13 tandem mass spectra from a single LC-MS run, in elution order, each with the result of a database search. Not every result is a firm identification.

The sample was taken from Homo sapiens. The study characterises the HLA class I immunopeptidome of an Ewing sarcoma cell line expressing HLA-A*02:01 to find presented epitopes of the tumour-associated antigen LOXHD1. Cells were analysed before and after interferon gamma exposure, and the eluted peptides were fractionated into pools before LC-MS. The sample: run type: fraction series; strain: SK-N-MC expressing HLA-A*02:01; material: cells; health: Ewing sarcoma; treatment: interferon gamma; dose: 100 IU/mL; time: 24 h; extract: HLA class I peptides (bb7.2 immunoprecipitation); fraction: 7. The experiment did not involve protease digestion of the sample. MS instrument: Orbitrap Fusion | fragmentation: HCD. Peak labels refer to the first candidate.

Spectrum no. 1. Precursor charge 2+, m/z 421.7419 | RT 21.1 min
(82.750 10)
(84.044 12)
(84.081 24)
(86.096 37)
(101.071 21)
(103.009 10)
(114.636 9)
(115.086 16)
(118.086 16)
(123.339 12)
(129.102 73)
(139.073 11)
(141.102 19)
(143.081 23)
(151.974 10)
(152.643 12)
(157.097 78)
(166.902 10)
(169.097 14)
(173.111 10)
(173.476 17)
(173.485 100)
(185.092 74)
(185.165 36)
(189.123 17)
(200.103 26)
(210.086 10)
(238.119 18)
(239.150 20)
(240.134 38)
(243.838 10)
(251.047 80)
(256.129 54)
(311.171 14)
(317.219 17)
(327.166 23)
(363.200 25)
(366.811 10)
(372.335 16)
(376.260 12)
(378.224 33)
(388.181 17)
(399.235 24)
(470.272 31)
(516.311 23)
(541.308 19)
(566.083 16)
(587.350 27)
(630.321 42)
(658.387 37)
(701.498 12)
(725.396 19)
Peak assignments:
- 118.09: y1 +V
- 189.12: y2 +A
- 317.22: y3 +K
- 516.31: y5 +AQ
- 587.35: y6 +A
- 658.39: y7 +A
- 378.22: y8^2 +P
- 185.09: b2 +SP
- 256.13: b3 +A
- 327.17: b4 +A
- 725.40: b8
- 363.20: b8^2
- 238.12: b3-H2O
- 157.10: a2
- 240.13: int PAA
- 311.17: int PAAA
- 399.24: int AAQK
- 84.04: immonium Q-NH3
- 84.08: immonium K-NH3
- 101.07: immonium Q
First choice: SPAAAQKAV (confident)

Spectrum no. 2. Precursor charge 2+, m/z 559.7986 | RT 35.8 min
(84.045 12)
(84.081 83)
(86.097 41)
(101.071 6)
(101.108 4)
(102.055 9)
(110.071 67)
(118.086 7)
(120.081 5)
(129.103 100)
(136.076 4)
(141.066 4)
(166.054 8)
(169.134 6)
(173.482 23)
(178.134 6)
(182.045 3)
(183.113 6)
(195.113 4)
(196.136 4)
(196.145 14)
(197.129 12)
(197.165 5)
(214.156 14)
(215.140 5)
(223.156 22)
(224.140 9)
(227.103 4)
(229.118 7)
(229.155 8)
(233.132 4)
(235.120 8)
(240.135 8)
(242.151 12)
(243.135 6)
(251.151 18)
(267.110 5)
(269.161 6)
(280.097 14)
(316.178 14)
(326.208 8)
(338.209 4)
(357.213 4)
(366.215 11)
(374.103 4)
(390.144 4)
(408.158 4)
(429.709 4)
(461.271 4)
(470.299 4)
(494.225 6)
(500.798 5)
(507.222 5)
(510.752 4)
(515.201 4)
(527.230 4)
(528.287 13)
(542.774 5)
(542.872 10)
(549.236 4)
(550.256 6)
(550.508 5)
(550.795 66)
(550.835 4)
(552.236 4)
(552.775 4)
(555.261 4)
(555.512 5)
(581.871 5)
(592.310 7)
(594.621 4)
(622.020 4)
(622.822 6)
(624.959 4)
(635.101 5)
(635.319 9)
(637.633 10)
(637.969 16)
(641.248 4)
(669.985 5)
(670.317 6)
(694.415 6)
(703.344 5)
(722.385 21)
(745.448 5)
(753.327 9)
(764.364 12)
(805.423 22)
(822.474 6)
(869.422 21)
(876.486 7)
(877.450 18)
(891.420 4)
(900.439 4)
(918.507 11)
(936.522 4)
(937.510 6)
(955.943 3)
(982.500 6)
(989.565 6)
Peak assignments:
- 166.05: y1 +M(ox)
- 280.10: y2 +N
- 408.16: y3 +Q
- 507.22: y4 +V
- 635.32: y5 +K
- 764.36: y6 +E
- 877.45: y7 +L
- 242.15: b2 +QL
- 390.14: y3-H2O
- 224.14: b2-H2O
- 338.21: b3-NH3
- 694.42: b6-NH3
- 822.47: b7-NH3
- 936.52: b8-NH3
- 101.07: a1
- 214.16: a2
- 550.80: p-H2O^2
- 357.21: int EKV
- 470.30: int LEKV
- 84.05: immonium E-H2O
- 84.08: immonium K-NH3
- 86.10: immonium L/I
- 101.11: immonium K
- 102.06: immonium E
First choice: QLLEKVQNM(ox) (confident)

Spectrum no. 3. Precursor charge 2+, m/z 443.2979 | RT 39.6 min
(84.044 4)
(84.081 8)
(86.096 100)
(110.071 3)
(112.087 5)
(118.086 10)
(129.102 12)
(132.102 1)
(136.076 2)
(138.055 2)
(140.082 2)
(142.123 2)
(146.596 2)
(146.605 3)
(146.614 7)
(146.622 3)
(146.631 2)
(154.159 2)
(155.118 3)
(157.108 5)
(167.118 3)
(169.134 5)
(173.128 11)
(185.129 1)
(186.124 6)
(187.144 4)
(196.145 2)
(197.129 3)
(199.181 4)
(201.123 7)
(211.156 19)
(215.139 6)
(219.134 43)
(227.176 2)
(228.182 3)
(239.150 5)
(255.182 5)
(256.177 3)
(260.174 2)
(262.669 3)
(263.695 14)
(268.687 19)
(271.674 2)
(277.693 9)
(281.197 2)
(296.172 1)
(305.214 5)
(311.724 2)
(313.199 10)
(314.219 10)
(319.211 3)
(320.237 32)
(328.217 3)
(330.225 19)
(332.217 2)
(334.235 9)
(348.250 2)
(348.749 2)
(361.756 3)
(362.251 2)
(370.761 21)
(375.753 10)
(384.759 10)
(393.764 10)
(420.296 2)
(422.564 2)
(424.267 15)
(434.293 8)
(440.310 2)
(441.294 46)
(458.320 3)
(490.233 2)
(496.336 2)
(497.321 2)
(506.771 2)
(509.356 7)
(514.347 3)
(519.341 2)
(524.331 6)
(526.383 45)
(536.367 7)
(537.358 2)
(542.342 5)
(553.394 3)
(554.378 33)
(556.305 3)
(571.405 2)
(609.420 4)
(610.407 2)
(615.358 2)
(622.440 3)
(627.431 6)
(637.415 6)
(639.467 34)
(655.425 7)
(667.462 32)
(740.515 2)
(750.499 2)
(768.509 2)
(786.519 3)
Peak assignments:
- 118.09: y1 +V
- 219.13: y2 +T
- 332.22: y3 +I
- 256.18: b2 +RV
- 313.20: b3 +G
- 441.29: b4 +K
- 554.38: b5 +I
- 277.69: b5^2
- 667.46: b6 +I
- 334.24: b6^2
- 768.51: b7 +T
- 384.76: b7^2
- 201.12: y2-H2O
- 239.15: b2-NH3
- 296.17: b3-NH3
- 424.27: b4-NH3
- 536.37: b5-H2O
- 268.69: b5-H2O^2
- 750.50: b7-H2O
- 375.75: b7-H2O^2
- 228.18: a2
- 526.38: a5
- 639.47: a6
- 740.52: a7
- 434.29: p-H2O^2
- 186.12: int GK
- 187.14: int IT-CO
- 197.13: int IT-H2O
- 199.18: int II-CO
- 215.14: int IT
- 227.18: int II
- 84.08: immonium K-NH3
- 86.10: immonium L/I
- 112.09: immonium R-NH3
First choice: RVGKIITV (fairly confident)

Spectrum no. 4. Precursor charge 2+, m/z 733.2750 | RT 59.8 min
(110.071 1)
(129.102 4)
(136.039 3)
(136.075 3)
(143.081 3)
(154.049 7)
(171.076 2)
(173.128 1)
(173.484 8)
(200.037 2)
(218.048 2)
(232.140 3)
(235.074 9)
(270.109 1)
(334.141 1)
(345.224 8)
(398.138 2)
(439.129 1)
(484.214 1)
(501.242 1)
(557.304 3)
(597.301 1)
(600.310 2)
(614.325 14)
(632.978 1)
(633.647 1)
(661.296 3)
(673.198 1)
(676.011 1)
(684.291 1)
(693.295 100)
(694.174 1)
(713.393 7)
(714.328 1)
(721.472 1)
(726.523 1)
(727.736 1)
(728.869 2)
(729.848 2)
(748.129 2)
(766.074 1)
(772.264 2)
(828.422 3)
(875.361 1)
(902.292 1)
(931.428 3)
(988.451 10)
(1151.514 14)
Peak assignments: no ion series assigned
First choice: unidentified

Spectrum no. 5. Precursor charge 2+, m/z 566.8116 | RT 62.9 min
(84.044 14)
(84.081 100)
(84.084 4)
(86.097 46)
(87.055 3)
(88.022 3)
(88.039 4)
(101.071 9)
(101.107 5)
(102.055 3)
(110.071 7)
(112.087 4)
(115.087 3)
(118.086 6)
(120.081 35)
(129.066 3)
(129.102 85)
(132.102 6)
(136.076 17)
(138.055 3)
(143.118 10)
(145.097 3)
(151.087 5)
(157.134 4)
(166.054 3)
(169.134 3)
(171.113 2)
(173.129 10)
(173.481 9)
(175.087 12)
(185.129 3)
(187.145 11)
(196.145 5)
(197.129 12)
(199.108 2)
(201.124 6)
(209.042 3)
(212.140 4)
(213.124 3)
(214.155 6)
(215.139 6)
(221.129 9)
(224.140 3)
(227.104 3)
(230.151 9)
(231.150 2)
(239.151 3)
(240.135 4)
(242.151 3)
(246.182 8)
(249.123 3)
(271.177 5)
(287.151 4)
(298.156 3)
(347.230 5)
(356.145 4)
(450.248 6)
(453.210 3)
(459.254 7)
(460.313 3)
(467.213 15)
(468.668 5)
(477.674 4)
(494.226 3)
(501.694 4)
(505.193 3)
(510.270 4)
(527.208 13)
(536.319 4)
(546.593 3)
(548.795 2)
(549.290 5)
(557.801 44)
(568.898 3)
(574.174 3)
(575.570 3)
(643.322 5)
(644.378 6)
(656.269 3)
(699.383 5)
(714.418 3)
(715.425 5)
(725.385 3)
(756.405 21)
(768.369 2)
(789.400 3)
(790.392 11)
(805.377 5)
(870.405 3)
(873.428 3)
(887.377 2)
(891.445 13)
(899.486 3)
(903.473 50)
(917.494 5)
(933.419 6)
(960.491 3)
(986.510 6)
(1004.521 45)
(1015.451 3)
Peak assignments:
- 132.10: y1 +L
- 536.32: y4 +TFR
- 699.38: y5 +Y
- 756.41: y6 +G
- 903.47: y7 +F
- 1004.52: y8 +T
- 230.15: b2 +KT
- 271.18: y2-NH3
- 986.51: y8-H2O
- 212.14: b2-H2O
- 213.12: b2-NH3
- 101.11: a1
- 557.80: p-H2O^2
- 84.08: immonium K-NH3
- 86.10: immonium L/I
- 112.09: immonium R-NH3
- 120.08: immonium F
- 136.08: immonium Y
First choice: KTFGYTFRL (confident)

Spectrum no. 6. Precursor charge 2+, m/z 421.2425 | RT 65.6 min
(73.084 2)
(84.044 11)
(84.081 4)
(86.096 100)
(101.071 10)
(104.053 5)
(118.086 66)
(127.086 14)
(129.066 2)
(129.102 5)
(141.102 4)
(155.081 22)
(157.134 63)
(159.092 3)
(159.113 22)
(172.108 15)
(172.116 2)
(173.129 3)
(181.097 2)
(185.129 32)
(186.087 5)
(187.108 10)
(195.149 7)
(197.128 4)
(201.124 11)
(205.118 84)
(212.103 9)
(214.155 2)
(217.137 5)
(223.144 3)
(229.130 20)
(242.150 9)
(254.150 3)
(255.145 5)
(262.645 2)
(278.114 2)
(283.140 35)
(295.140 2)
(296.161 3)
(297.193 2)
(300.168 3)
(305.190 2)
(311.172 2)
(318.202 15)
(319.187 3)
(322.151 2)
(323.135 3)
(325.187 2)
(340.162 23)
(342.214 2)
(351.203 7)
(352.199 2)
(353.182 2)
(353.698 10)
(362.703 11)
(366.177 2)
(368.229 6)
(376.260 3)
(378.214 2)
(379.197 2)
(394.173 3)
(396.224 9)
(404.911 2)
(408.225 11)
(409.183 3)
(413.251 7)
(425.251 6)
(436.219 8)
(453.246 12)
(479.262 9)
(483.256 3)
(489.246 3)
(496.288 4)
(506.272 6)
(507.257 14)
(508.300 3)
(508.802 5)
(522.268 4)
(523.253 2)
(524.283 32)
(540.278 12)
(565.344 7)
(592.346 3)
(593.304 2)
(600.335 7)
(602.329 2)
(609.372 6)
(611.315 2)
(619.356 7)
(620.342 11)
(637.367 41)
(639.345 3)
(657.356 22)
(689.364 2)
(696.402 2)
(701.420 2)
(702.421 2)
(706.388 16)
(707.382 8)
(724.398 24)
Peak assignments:
- 118.09: y1 +V
- 205.12: y2 +S
- 318.20: y3 +I
- 600.34: y6 +PGQ
- 657.36: y7 +G
- 185.13: b2 +AL
- 242.15: b3 +G
- 396.22: b5 +PG
- 524.28: b6 +Q
- 637.37: b7 +I
- 724.40: b8 +S
- 187.11: y2-H2O
- 639.35: y7-H2O
- 378.21: b5-H2O
- 506.27: b6-H2O
- 507.26: b6-NH3
- 619.36: b7-H2O
- 620.34: b7-NH3
- 706.39: b8-H2O
- 157.13: a2
- 214.16: a3
- 368.23: a5
- 496.29: a6
- 609.37: a7
- 696.40: a8
- 127.09: int GP-CO
- 155.08: int GP
- 173.13: int IS-CO
- 186.09: int GQ
- 201.12: int IS
- 212.10: int GPG
- 283.14: int PGQ
- 325.19: int LGPG
- 340.16: int GPGQ
- 483.26: int PGQIS
- 84.04: immonium Q-NH3
- 86.10: immonium L/I
- 101.07: immonium Q
First choice: ALGPGQISV (fairly confident)

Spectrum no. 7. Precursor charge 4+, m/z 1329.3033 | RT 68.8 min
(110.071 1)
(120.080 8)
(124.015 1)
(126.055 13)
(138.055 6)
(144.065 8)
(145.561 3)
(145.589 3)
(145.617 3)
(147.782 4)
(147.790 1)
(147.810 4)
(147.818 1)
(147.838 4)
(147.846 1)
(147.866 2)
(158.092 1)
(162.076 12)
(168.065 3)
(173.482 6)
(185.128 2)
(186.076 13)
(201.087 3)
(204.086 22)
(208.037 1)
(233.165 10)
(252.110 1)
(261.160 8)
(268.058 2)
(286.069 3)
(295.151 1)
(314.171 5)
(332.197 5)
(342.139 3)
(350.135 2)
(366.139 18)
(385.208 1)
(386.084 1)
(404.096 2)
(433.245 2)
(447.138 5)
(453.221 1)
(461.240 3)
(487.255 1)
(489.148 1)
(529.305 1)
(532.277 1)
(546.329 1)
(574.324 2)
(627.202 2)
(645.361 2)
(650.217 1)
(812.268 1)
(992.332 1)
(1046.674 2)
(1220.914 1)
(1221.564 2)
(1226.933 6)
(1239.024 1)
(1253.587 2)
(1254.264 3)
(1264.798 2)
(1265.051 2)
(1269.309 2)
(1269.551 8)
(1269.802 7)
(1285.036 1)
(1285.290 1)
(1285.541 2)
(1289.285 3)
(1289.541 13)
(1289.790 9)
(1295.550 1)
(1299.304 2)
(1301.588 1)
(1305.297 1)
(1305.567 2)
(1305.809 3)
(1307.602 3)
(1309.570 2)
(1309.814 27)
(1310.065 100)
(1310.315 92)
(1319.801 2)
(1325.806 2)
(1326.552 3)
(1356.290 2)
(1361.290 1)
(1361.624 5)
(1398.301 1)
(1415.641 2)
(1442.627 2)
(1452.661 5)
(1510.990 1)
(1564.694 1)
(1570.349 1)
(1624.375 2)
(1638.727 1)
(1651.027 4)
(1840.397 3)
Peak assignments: no ion series assigned
First choice: none found

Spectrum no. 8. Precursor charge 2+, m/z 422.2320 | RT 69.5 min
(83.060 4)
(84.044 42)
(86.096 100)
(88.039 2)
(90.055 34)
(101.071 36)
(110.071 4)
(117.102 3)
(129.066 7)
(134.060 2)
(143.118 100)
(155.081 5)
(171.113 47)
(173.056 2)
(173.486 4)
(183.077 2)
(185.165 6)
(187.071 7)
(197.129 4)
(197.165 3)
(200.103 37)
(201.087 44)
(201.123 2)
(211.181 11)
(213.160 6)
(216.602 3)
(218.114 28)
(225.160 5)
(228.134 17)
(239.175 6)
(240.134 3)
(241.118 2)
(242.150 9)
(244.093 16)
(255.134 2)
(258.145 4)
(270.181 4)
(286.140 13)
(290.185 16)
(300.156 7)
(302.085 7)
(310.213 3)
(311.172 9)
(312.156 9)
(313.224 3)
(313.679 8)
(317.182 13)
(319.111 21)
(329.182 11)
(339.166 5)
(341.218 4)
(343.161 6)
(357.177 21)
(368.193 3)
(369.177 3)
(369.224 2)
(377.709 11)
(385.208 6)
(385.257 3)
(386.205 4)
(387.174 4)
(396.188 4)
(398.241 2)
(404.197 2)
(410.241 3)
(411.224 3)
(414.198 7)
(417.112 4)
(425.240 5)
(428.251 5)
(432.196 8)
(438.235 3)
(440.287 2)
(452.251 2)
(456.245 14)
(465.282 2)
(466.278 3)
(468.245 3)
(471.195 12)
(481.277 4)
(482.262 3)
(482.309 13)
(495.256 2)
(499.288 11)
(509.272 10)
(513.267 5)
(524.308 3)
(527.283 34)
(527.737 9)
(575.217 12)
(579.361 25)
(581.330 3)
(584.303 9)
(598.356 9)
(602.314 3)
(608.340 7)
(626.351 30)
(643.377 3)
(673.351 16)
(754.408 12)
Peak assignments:
- 90.06: y1 +A
- 218.11: y2 +Q
- 317.18: y3 +V
- 602.31: y6 +DGL
- 673.35: y7 +A
- 171.11: b2 +GL
- 242.15: b3 +A
- 357.18: b4 +D
- 414.20: b5 +G
- 527.28: b6 +L
- 626.35: b7 +V
- 754.41: b8 +Q
- 200.10: y2-H2O
- 201.09: y2-NH3
- 300.16: y3-NH3
- 584.30: y6-H2O
- 339.17: b4-H2O
- 396.19: b5-H2O
- 509.27: b6-H2O
- 608.34: b7-H2O
- 143.12: a2
- 329.18: a4
- 386.21: a5
- 499.29: a6
- 598.36: a7
- 173.06: int DG
- 185.17: int LV-CO
- 187.07: int AD
- 213.16: int LV
- 228.13: int VQ
- 244.09: int ADG
- 270.18: int GLV
- 286.14: int DGL
- 341.22: int LVQ
- 385.21: int DGLV
- 398.24: int GLVQ
- 84.04: immonium Q-NH3
- 86.10: immonium L/I
- 88.04: immonium D
- 101.07: immonium Q
First choice: GLADGLVQA (confident)

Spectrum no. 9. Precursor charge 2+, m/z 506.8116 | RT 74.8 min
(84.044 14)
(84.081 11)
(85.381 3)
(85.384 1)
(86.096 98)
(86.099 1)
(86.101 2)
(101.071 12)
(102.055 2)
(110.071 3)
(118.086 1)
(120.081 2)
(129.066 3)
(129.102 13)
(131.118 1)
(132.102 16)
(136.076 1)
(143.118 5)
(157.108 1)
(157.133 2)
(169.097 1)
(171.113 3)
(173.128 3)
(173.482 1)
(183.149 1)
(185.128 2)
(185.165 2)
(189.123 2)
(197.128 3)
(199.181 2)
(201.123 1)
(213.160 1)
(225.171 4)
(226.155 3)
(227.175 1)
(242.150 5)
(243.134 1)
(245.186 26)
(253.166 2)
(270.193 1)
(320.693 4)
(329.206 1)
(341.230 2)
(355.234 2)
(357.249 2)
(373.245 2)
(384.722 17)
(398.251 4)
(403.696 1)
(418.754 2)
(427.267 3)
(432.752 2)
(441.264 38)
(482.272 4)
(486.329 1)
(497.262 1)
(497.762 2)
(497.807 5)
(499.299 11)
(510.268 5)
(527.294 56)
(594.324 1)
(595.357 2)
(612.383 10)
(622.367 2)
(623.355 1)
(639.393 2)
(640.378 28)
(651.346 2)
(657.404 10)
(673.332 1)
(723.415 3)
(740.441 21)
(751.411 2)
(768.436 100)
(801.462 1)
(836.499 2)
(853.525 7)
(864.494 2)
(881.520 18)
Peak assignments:
- 132.10: y1 +L
- 245.19: y2 +L
- 373.25: y3 +Q
- 486.33: y4 +L
- 270.19: b2 +RL
- 341.23: b3 +A
- 398.25: b4 +G
- 527.29: b5 +E
- 640.38: b6 +L
- 320.69: b6^2
- 768.44: b7 +Q
- 384.72: b7^2
- 881.52: b8 +L
- 441.26: b8^2
- 227.18: y2-H2O
- 355.23: y3-H2O
- 253.17: b2-NH3
- 510.27: b5-NH3
- 622.37: b6-H2O
- 623.36: b6-NH3
- 751.41: b7-NH3
- 864.49: b8-NH3
- 432.75: b8-NH3^2
- 499.30: a5
- 612.38: a6
- 740.44: a7
- 853.53: a8
- 497.81: p-H2O^2
- 129.07: int AG
- 157.13: int LA-CO
- 185.13: int LA
- 242.15: int LQ
- 243.13: int EL
- 84.04: immonium E-H2O
- 86.10: immonium L/I
- 101.07: immonium Q
- 102.06: immonium E
First choice: RLAGELQLL (fairly confident)

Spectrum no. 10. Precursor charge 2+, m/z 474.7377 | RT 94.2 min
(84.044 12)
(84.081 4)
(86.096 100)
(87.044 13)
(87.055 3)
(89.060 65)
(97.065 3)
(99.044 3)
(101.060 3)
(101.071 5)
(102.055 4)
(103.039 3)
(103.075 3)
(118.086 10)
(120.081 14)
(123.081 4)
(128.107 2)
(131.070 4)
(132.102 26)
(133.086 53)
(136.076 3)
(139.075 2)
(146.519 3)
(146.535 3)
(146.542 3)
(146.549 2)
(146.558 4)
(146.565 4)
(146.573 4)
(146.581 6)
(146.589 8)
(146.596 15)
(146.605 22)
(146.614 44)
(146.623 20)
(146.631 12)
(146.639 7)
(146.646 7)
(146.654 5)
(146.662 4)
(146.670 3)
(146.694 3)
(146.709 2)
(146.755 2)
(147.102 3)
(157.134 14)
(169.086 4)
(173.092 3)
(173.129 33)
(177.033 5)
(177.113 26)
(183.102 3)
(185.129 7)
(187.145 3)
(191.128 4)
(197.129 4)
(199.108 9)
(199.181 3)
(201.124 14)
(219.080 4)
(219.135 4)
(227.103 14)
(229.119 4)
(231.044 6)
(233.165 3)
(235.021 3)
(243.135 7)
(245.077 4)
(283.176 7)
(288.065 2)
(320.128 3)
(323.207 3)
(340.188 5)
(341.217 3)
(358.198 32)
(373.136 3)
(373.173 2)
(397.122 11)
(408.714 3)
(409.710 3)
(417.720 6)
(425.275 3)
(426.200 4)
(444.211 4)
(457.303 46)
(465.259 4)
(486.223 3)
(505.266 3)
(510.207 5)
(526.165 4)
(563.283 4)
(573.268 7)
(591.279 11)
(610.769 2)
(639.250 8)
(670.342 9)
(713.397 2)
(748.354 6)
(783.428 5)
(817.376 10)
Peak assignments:
- 132.10: y1 +L
- 358.20: y3 +PE
- 505.27: y4 +F
- 748.35: y7 +GDA
- 201.12: b2 +SL
- 373.17: b4 +GD
- 444.21: b5 +A
- 591.28: b6 +F
- 817.38: b8 +PE
- 243.14: y2-H2O
- 340.19: y3-H2O
- 426.20: b5-H2O
- 573.27: b6-H2O
- 173.13: a2
- 563.28: a6
- 84.04: immonium E-H2O
- 86.10: immonium L/I
- 102.06: immonium E
- 120.08: immonium F
First choice: SLGDAFPEL (fairly confident)

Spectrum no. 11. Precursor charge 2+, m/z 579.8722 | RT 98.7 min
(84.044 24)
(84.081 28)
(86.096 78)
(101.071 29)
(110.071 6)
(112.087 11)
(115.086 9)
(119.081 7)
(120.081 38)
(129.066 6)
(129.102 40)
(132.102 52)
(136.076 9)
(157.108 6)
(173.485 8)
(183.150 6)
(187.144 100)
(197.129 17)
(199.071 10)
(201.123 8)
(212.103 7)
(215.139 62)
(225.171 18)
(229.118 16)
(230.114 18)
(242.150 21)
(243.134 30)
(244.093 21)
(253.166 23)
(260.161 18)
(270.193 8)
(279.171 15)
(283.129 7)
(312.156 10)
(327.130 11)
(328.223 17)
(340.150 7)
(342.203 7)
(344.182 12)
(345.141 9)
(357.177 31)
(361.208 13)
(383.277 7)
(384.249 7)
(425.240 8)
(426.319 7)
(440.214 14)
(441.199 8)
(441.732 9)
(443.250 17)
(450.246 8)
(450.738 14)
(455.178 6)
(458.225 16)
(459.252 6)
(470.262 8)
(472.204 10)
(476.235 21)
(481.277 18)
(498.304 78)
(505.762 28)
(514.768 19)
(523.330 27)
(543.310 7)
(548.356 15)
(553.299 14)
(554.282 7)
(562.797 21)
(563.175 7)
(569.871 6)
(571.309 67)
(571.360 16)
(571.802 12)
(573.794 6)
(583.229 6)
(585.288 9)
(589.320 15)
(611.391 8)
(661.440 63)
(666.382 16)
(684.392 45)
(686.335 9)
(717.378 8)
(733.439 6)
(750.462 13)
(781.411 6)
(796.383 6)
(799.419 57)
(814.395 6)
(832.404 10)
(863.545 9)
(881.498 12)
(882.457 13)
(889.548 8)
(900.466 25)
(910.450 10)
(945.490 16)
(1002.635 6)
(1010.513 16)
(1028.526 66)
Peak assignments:
- 132.10: y1 +L
- 279.17: y2 +F
- 548.36: y4 +LR
- 661.44: y5 +L
- 523.33: y8^2 +LRD
- 383.28: b3 +ILR
- 498.30: b4 +D
- 611.39: b5 +L
- 481.28: b4-NH3
- 863.55: b7-NH3
- 571.36: p-NH3^2
- 342.20: int DLL
- 86.10: immonium L/I
- 112.09: immonium R-NH3
- 120.08: immonium F
First choice: ILRDLLRFL (tentative) / LRDLLRFLL (doubtful) / IRLDLLRFL (doubtful) / ILRDLRLFL (doubtful)
Probable second peptide in the scan: TLLDQLDTQL, 2+, precursor 580.31. Ions: b2 215.14, y2 260.16, b3 328.22, y3 361.21, b4 443.25, y4 476.24, b5 571.31, y5 589.32, b6 684.39, y6 717.38, b7 799.42, y7 832.40, b8 900.47, y8 945.49, b9 1028.53

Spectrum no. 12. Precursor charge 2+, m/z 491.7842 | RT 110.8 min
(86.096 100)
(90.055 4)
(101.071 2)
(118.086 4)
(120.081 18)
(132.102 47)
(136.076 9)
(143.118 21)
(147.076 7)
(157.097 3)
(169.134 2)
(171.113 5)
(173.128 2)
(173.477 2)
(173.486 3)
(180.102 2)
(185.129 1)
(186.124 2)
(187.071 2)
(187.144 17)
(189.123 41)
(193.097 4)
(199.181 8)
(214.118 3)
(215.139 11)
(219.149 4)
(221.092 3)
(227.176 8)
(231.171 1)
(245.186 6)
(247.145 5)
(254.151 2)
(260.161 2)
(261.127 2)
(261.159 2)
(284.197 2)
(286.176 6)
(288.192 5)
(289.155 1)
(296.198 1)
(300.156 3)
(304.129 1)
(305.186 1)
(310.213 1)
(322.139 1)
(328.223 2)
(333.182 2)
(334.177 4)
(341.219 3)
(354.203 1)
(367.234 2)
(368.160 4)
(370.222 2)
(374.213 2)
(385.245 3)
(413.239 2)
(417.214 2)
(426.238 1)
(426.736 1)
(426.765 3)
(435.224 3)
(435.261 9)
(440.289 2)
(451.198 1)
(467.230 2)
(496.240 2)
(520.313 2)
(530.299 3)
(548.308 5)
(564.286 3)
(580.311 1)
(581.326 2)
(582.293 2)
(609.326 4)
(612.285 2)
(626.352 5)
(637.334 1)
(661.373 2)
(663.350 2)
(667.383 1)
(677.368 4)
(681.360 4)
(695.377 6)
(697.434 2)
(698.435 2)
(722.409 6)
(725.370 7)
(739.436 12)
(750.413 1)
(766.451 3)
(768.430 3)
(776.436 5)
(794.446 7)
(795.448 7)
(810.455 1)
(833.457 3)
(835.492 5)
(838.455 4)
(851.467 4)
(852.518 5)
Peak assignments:
- 132.10: y1 +L
- 189.12: y2 +G
- 288.19: y3 +V
- 435.26: y4 +F
- 768.43: y7 +IGY
- 215.14: b2 +TL
- 328.22: b3 +I
- 385.25: b4 +G
- 548.31: b5 +Y
- 695.38: b6 +F
- 794.45: b7 +V
- 851.47: b8 +G
- 171.11: y2-H2O
- 310.21: b3-H2O
- 367.23: b4-H2O
- 530.30: b5-H2O
- 677.37: b6-H2O
- 776.44: b7-H2O
- 833.46: b8-H2O
- 187.14: a2
- 520.31: a5
- 667.38: a6
- 766.45: a7
- 157.10: int VG
- 193.10: int GY-CO
- 199.18: int LI-CO
- 219.15: int FV-CO
- 221.09: int GY
- 227.18: int LI
- 247.15: int FV
- 284.20: int LIG
- 334.18: int IGY
- 368.16: int GYF
- 467.23: int GYFV
- 86.10: immonium L/I
- 120.08: immonium F
- 136.08: immonium Y
First choice: TLIGYFVGL (confident)

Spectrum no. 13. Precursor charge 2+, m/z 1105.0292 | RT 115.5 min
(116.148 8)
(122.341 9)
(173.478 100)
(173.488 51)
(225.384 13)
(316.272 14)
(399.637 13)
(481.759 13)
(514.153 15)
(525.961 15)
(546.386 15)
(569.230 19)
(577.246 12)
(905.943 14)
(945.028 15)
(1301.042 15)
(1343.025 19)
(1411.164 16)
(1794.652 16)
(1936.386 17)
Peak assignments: no ion series assigned
First choice: no peptide assigned